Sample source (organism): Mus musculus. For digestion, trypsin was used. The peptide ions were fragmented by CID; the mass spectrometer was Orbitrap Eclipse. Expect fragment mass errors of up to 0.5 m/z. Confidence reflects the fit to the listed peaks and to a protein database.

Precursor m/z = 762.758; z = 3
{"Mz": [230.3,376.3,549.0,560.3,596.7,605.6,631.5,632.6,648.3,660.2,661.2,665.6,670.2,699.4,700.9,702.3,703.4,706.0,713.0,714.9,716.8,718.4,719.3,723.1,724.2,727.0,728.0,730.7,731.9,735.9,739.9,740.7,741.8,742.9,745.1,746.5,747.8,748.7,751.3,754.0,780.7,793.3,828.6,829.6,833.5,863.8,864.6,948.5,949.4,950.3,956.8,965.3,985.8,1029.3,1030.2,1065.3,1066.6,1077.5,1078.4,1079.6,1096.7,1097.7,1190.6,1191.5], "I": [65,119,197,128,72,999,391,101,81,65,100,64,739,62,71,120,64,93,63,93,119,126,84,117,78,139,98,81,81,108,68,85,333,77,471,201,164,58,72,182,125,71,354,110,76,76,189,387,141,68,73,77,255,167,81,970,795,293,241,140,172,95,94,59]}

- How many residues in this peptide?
  The peptide has 17 residues.

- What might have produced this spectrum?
  (tmt)-SGWAAMDEIPVLRPSAK(tmt)
Estimated probability: 99%
Next best: none

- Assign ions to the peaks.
  y1 (376.3), y4 (631.5), y8 (1096.7), y8++ (549.0), y9++ (605.6), y10++ (670.2), y12++ (793.3), y16++ (985.8), b3 (560.3), b5 (702.3), b6 (833.5), b7 (948.5), b8 (1077.5), b9 (1190.6), y13++ or b13++ (828.6), y4 M+1 (632.6), b5 M+1 (703.4), b7 M+1 (949.4), b8 M+1 (1078.4), y8 M+1 (1097.7), b9 M+1 (1191.5)

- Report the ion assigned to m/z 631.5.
  Peak at m/z 631.5, assigned y4: the last 4 residues (PSAK), charge 1+.

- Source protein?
  Protein Jumonji (Jarid2, Q62315), residues 547 to 563.

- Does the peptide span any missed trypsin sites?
  None present.

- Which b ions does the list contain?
  b3, b5, b6, b7, b8 and b9.